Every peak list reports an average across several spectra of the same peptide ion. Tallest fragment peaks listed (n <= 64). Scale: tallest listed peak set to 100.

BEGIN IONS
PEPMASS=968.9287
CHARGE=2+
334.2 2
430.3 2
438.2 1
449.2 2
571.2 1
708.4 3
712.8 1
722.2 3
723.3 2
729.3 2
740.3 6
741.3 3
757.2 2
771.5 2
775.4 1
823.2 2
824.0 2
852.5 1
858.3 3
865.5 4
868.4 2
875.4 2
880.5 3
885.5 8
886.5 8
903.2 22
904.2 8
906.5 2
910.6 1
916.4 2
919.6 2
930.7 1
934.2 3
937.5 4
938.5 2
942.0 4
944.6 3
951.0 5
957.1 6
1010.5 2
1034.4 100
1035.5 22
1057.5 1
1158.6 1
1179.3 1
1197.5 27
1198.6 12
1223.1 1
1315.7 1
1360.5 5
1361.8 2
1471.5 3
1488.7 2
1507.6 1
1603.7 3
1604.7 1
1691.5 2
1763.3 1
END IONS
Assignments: 1034.4 -> y10 | 1197.5 -> y11 | 1035.5 -> y10 13C | 903.2 -> b6 | 1198.6 -> y11 13C | 885.5 -> b6-H2O | 904.2 -> b6 13C | 740.3 -> b5 | 1360.5 -> y12 | 937.5 -> y9 | 722.2 -> b5-H2O | 1603.7 -> y14 | 708.4 -> y6 | 1471.5 -> y13-NH3 | 741.3 -> b5 13C | 880.5 -> y8 | 875.4 -> a6 | 938.5 -> y9 13C | 1691.5 -> b14 | 919.6 -> y9-H2O | 430.3 -> y4 | 1507.6 -> b12 | 1604.7 -> y14 13C
Top candidate: FWDQYYPGGDYDALAR 99%
Formula: C91H117N21O27 | Residues the ladder does not order: F1-W2, D3-Q4, G9-D10, Y11-D12, A13-L14, A15-R16

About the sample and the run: Sample source (organism): Schizosaccharomyces pombe. Method used for fragmentation: CID. Fragments were measured at unit resolution, so match them within 0.5 m/z.